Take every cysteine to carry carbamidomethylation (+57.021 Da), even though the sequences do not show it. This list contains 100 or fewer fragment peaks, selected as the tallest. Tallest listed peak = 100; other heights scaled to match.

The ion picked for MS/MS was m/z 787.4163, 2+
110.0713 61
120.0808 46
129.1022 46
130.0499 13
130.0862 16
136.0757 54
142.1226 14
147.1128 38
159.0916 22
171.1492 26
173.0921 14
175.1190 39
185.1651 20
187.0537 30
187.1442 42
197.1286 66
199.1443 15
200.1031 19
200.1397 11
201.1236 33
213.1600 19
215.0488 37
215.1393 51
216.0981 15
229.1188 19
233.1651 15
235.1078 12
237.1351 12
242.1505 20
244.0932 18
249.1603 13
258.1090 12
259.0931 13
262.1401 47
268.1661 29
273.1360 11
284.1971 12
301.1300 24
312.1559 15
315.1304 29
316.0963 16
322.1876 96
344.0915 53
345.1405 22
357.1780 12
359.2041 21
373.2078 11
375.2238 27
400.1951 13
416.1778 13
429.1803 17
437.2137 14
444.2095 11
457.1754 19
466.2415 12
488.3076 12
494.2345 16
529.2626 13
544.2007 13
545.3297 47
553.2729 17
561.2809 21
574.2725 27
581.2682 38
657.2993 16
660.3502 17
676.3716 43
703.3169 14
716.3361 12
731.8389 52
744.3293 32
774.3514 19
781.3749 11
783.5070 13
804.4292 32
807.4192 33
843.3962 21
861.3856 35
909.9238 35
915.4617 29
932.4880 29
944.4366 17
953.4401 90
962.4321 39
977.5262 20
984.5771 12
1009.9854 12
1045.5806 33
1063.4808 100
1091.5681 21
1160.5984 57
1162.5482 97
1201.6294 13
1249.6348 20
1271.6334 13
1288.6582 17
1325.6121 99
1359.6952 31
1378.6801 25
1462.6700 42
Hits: {"ITAQDLQQMGLIDK": "99%"}
Elemental formula: C67H116N18O23S; Theoretical neutral mass: 1572.8181 Da; Precursor mass error: -0.1 ppm; Cleavages seen: 12 of 13; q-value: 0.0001; Precursor neutral mass: 1572.818 Da
Fragment matches:
129.1022,y1-18
130.0862,y1-17
147.1128,y1
187.1442,a2
197.1286,b2-18
215.1393,b2
262.1401,y2
268.1661,b3-18
284.1971,int. GLI
315.1304,int. AQD
357.1780,int. QDL
375.2238,y3
416.1778,int. TAQD
488.3076,y4
529.2626,b5
545.3297,y5
676.3716,y6
804.4292,y7
915.4617,y8-17
932.4880,y8
1045.5806,y9
1160.5984,y10
1271.6334,y11-17
1288.6582,y11
1359.6952,y12

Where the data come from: The sample was taken from Dehalobacter restrictus. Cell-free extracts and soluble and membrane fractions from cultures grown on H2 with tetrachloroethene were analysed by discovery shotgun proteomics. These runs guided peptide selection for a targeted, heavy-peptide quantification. Protease: trypsin. Which instrument and fragmentation? Orbitrap Exploris 480 and HCD.